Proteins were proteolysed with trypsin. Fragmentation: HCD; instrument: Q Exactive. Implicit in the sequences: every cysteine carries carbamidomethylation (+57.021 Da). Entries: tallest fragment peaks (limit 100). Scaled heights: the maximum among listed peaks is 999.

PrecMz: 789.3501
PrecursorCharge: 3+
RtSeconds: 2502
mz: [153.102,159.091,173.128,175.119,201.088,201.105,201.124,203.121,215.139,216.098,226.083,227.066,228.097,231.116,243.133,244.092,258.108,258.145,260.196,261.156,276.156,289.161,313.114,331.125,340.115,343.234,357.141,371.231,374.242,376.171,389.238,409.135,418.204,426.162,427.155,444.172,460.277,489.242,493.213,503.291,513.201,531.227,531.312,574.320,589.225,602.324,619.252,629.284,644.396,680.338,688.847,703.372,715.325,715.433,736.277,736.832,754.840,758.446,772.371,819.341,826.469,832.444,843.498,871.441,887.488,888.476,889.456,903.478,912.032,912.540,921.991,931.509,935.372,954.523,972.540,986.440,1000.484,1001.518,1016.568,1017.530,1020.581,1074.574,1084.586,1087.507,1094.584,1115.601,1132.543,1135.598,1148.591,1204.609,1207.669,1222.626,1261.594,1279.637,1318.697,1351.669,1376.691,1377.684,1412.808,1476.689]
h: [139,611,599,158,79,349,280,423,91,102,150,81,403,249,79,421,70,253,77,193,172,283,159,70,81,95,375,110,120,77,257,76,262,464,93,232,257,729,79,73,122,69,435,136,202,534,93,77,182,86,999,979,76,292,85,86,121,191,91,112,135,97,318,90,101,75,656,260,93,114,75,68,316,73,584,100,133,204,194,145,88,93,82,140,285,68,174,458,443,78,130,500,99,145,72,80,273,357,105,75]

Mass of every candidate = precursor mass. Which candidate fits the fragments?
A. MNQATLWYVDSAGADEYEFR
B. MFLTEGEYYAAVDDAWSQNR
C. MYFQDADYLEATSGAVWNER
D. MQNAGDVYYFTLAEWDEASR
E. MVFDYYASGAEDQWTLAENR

MVFDYYASGAEDQWTLAENR (E).

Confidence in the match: 0.99
Interpreted peaks:
703.372  y6
489.242  y4
889.456  y7
159.091  imm W
602.324  y5
203.121  a2
289.161  y2
418.204  y3
231.116  b2
444.172  internal-AEDQ
1132.543  y9
175.119  y1
1000.484  y8-17
513.201  internal-DYYA
819.341  b6
216.098  internal-ASG
1261.594  y10
871.441  y7-18
493.213  b4
1476.689  y13
258.108  internal-GAE